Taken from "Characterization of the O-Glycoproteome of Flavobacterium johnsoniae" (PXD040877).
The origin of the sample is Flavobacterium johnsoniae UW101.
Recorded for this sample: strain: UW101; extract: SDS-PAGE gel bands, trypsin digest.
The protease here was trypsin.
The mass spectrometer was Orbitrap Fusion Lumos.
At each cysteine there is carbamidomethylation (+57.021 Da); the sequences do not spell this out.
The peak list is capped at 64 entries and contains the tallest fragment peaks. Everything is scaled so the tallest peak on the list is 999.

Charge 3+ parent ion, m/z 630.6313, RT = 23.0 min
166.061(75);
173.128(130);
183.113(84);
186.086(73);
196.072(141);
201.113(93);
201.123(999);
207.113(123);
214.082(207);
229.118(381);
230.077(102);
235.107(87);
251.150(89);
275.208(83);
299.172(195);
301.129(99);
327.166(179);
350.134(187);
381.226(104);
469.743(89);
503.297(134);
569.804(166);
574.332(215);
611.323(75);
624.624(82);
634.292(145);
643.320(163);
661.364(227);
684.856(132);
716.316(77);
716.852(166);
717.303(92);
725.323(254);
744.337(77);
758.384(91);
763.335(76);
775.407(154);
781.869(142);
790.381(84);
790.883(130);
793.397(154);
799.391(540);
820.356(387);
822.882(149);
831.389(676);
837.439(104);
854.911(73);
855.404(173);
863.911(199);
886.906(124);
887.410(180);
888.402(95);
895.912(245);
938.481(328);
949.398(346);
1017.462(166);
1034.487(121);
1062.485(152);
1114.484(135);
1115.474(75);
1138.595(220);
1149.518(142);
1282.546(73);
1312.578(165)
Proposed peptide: VEGGDFM[+15.9949]SITGERNPHK
Conf.: firm
Modifications: oxidation on M7
Molecular formula: C79H124N24O28S
Theoretical neutral mass: 1888.8738 Da
Precursor error: -0.9 ppm
Source protein: Uncharacterized protein (Fjoh_2059, A5FI83)
Protein positions: 1376-1392
Measured neutral mass: 1888.872 Da
Residues whose order the peaks leave open: G3-D5, S8-I9, G11-N14, P15-K17
Fragment assignments: 201.123 -> a2 | 229.118 -> b2 | 230.077 -> int GGD | 381.226 -> y3 | 469.743 -> y8++ | 569.804 -> y10++ | 611.323 -> y11-CH4SO++ | 624.624 -> prec-H2O+++ | 643.320 -> y11++ | 684.856 -> y12-CH4SO++ | 716.852 -> y12++ | 799.391 -> y15-CH4SO++ | 822.882 -> y15-NH3++ | 831.389 -> y15++ | 837.439 -> y7 | 863.911 -> y16-CH4SO++ | 886.906 -> y16-H2O++ | 887.410 -> y16-H2O++ isotope | 895.912 -> y16++ | 938.481 -> y8 | 1138.595 -> y10